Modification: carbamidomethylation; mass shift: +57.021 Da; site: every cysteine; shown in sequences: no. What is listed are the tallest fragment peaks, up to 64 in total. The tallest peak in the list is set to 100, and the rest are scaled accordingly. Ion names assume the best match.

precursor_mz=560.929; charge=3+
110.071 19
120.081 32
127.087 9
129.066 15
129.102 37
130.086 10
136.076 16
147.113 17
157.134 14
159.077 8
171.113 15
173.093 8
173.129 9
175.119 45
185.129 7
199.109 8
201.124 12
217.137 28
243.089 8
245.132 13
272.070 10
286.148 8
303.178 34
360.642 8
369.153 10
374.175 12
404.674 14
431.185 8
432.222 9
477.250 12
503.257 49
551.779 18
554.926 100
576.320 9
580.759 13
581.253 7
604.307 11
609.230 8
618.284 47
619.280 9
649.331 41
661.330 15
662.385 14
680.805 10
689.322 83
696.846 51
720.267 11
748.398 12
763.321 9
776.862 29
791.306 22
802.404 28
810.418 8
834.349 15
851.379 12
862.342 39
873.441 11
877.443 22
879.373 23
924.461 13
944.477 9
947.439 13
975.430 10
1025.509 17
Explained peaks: no assignments
Proposed peptide: unidentified
Neutral mass: 1679.765 Da

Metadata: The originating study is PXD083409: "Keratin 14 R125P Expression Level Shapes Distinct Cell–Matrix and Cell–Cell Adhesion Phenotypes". Source species: Homo sapiens. The sample: material: integrin adhesion complexes from keratinocytes; time: 72 h culture; extract: DTBP-crosslinked integrin adhesion complex isolation, in-gel trypsin digestion. The enzyme used for digestion was trypsin. MS/MS acquired on Q Exactive HF.